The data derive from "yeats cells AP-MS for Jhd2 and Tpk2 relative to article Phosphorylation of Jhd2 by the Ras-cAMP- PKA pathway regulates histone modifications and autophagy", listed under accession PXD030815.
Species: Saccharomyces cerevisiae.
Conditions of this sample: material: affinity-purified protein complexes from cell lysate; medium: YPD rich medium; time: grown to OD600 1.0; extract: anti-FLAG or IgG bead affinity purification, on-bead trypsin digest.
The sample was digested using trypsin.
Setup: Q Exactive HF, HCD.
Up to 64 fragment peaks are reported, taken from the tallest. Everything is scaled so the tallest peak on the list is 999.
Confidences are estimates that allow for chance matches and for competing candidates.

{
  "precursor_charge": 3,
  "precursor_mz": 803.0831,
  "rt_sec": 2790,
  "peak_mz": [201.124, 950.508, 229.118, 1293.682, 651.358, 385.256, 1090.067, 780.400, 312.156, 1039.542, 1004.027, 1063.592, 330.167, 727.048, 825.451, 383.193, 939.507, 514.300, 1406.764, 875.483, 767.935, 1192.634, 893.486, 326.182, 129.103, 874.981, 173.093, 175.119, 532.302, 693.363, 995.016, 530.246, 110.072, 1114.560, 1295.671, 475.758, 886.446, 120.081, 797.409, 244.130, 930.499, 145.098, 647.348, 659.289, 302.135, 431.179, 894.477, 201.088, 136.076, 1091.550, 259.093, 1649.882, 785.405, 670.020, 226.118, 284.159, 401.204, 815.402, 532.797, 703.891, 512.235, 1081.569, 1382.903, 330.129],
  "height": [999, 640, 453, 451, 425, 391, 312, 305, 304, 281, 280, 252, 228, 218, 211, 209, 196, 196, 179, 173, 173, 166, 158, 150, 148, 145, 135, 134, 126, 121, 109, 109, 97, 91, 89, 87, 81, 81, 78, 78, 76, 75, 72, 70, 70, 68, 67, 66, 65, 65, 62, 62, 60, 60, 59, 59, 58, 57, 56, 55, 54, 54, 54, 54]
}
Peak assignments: 175.12: y1 +R; 385.26: y3 +PL; 514.30: y4 +E; 651.36: y5 +H; 326.18: y5^2; 780.40: y6 +E; 893.49: y7 +L; 950.51: y8 +G; 475.76: y8^2; 1063.59: y9 +L; 532.30: y9^2; 1192.63: y10 +E; 1293.68: y11 +T; 647.35: y11^2; 1406.76: y12 +I; 703.89: y12^2; 767.94: y13^2 +K; 1649.88: y14 +D; 825.45: y14^2; 874.98: y15^2 +V; 939.51: y16^2 +E; 1004.03: y17^2 +E; 1039.54: y18^2 +A; 693.36: y18^3; 1090.07: y19^2 +T; 727.05: y19^3; 229.12: b2 +DL; 330.17: b3 +T; 401.20: b4 +A; 530.25: b5 +E; 659.29: b6 +E; 1114.56: b10; 875.48: y7-18; 930.50: y16-18^2; 995.02: y17-18^2; 312.16: b3-18; 383.19: b4-18; 512.24: b5-18; 201.12: a2; 797.41: prec-17^3; 145.10: internal TA-28; 173.09: internal TA; 201.09: internal AE; 244.13: internal DK; 259.09: internal EE; 302.14: internal TAE; 330.13: internal AEE; 431.18: internal TAEE; 110.07: immonium H
Peptide candidates:
* DLTAEEVDKITELGLEHEPLR, probability 99%
Mods: none
Formula: C104H171N27O38
Calculated monoisotopic mass: 2406.2278 Da
Error: -0.2 ppm
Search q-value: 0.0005
Protein: NADPH-dependent alpha-keto amide reductase (YDL124W, Q07551)